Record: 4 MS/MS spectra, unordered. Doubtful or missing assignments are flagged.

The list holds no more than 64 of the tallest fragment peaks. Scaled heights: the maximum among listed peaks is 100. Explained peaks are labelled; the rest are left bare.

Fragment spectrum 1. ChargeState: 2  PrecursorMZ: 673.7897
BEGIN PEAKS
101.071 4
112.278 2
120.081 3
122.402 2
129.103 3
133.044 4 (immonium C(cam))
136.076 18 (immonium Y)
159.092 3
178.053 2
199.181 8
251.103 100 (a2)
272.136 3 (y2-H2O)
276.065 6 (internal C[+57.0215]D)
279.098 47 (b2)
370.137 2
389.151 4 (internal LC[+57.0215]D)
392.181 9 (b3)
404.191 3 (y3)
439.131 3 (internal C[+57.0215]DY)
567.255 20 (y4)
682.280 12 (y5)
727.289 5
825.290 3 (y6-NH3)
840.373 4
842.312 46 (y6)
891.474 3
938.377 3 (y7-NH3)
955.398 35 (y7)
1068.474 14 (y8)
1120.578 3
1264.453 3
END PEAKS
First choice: DYLLC[+57.0215]DYNRD
Assignment confidence: near certain, 99%

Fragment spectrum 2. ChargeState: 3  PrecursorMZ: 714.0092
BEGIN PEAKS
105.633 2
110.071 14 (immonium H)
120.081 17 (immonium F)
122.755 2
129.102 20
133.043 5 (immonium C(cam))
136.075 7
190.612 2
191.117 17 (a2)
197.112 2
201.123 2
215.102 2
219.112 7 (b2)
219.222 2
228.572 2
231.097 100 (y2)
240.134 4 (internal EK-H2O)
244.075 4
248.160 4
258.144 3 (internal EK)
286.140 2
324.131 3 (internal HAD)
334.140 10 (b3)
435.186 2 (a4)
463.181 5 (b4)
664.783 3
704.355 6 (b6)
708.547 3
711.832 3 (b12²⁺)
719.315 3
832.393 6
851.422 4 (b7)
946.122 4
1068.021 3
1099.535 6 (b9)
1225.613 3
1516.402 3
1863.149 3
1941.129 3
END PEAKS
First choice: AFDEKLFTFHADIC[+57.0215]TLPD
Assignment confidence: very likely, 90%

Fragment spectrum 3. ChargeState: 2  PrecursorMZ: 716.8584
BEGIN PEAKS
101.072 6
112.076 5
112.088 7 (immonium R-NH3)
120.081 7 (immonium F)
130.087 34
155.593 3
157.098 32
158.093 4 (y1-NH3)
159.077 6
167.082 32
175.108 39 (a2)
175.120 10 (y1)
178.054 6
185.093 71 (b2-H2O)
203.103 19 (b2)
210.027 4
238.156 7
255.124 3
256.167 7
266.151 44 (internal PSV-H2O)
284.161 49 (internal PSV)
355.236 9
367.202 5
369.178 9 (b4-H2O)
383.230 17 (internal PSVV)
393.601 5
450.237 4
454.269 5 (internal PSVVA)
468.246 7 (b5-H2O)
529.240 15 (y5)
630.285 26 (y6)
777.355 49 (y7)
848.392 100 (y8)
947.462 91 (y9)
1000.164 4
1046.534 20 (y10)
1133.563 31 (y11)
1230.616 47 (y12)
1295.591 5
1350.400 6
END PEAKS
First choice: TTPSVVAFTAD[-18.0106]GER
Assignment confidence: likely, 70%
Other candidates: TTPSVVAFTADGE[-18.0106]R - long shot, 15%
The site of the modification is ambiguous.

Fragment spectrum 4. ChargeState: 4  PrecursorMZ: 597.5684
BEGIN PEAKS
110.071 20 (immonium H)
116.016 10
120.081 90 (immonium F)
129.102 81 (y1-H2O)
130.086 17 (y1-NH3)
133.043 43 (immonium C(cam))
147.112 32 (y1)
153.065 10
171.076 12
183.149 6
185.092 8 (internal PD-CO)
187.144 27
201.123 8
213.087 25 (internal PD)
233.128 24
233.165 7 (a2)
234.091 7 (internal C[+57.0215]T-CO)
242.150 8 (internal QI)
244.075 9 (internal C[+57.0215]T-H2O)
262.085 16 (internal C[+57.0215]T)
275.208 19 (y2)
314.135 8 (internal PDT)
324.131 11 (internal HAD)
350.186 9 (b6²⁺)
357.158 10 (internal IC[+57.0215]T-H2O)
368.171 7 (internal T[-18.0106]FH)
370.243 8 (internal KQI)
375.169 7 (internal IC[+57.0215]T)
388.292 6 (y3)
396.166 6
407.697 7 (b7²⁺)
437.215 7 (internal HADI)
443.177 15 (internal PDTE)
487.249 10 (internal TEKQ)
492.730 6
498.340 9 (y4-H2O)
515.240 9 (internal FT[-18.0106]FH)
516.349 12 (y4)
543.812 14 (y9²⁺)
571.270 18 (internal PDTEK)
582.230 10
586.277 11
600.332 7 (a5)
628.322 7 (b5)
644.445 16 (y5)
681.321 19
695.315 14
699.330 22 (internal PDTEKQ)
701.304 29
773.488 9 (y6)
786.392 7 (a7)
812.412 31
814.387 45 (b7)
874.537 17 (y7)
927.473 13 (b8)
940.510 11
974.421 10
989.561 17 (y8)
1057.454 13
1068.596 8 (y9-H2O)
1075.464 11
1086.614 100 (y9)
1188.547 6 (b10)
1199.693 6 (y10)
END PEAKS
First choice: LFT[-18.0106]FHADIC[+57.0215]TLPDTEKQIKK
Assignment confidence: likely, 65%
Other candidates: LFTFHAD[-18.0106]IC[+57.0215]TLPDTEKQIKK - long shot, 15%
The site of the modification is ambiguous.

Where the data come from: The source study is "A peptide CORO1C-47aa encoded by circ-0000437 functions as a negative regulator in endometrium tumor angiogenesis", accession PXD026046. Derived from Homo sapiens. Anti-HA or IgG immunoprecipitates digested to peptides; Easy-nLC 1000 C18 nanoLC, 195 min acetonitrile gradient; LTQ Orbitrap Elite positive mode, data-dependent top-10 HCD MS/MS. Digested with trypsin. The instrument was LTQ Orbitrap Elite, and the fragmentation method was HCD.